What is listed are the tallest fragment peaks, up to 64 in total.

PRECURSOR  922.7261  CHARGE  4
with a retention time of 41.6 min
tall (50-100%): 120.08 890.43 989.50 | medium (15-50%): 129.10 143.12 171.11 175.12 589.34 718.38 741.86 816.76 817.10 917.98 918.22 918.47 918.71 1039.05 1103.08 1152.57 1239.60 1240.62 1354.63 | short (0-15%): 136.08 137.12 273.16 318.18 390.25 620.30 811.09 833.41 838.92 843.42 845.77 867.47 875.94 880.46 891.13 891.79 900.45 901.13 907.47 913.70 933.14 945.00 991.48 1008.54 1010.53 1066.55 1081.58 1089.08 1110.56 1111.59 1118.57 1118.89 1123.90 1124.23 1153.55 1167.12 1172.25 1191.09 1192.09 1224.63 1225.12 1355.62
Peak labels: 120.08 is immonium F | 136.08 is immonium Y | 143.12 is a2 | 171.11 is b2 | 175.12 is y1 | 318.18 is b3 | 390.25 is y3 | 589.34 is y5 | 620.30 is y11++ | 718.38 is y6 | 741.86 is y13++ | 816.76 is b23+++ | 817.10 is b23+++ M+1 | 833.41 is y7 | 845.77 is b24+++ | 890.43 is y8 | 917.98 is parent-H2O++++ | 918.22 is parent-NH3++++ | 918.47 is parent-NH3++++ M+1 | 918.71 is parent-NH3++++ M+2 | 933.14 is b26+++ | 989.50 is y9 | 1010.53 is b19++ | 1039.05 is b20++ | 1103.08 is b21++ | 1123.90 is y31+++ | 1124.23 is y31+++ M+1 | 1152.57 is y10 | 1167.12 is b22++ | 1224.63 is b23++ | 1239.60 is y11 | 1354.63 is y12
Leading candidate: AVFPSIVGRPRHQGVMVGMGQKDSYVGDEAQSKR picked at isotope +1 (highly likely, 90%)
Chemical formula: C158H256N50O48S2
Theoretical neutral mass: 3685.8570 Da
Explained intensity: 70%

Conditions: The sample analysed here came from Homo sapiens. Sample details: strain: MCF-7; material: cell lysate; method: SILAC, Q Exactive; silac pair: MCF-7 vs MCF-7 control. Protein cleavage by trypsin. The peptide ions were fragmented by HCD.